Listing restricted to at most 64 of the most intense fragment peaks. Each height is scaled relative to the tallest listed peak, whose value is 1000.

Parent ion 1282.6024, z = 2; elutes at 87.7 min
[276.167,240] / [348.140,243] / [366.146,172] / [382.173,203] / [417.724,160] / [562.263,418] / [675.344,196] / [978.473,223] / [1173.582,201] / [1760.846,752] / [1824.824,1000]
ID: MSFFVQPTQEVYEGM(+15.99)VIGENSR (prob. 0.60); else other (prob. 0.40)
Neutral mass: 2563.190 Da
Annotation:
[276.167,240] (unknown) / [348.140,243] (b3-H2O) / [366.146,172] (b3) / [382.173,203] (unknown) / [417.724,160] (unknown) / [562.263,418] (y5) / [675.344,196] (y6) / [978.473,223] (y9) / [1173.582,201] (unknown) / [1760.846,752] (y16-CH4SO) / [1824.824,1000] (y16)

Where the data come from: The sample is from Microbacterium sp. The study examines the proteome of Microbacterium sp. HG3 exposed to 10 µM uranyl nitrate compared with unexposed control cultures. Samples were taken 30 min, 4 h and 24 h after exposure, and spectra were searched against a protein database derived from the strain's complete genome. The sample: strain: HG3. Protein cleavage by trypsin. What were the spectra measured on? Q Exactive HF.